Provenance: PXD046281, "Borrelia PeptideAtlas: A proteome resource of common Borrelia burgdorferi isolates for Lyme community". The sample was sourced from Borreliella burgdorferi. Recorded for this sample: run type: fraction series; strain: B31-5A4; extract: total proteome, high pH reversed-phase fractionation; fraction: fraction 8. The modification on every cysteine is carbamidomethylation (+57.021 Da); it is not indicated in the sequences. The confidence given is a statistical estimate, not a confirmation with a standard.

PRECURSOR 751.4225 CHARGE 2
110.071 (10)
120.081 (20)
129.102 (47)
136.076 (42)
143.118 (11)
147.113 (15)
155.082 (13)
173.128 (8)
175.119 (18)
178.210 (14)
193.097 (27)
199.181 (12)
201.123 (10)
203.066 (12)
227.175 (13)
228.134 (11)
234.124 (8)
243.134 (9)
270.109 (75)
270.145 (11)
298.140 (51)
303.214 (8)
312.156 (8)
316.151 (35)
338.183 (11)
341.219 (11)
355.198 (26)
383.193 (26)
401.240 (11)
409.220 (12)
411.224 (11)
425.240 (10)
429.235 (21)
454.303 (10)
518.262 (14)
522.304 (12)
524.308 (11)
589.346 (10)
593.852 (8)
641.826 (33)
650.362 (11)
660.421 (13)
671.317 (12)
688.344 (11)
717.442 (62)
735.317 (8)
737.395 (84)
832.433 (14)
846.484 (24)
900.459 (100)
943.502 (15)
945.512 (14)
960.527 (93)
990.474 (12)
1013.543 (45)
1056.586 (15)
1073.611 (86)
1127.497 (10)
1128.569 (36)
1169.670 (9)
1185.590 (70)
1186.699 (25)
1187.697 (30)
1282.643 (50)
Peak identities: 120.081 = Imm-F, 129.102 = y1-H2O, 147.113 = y1, 203.066 = b2, 298.140 = b3-H2O, 303.214 = y2, 316.151 = b3, 341.219 = internal LLN, 401.240 = a4, 411.224 = b4-H2O, 429.235 = b4, 454.303 = internal ILLN, 524.308 = b5-H2O, 593.852 = y10++, 660.421 = y5, 717.442 = y6, 846.484 = y7, 943.502 = y8-NH3, 960.527 = y8, 1056.586 = y9-NH3, 1073.611 = y9, 1169.670 = y10-NH3, 1186.699 = y10, 1187.697 = y10 iso1
Peptide candidates:
1. N[+0.9840]SILLNEGPFIRK [99%]
Modified residues: deamidation on N1; Monoisotopic mass: 1500.8300 Da; Mass error: +0.3 ppm; Matched intensity: 41%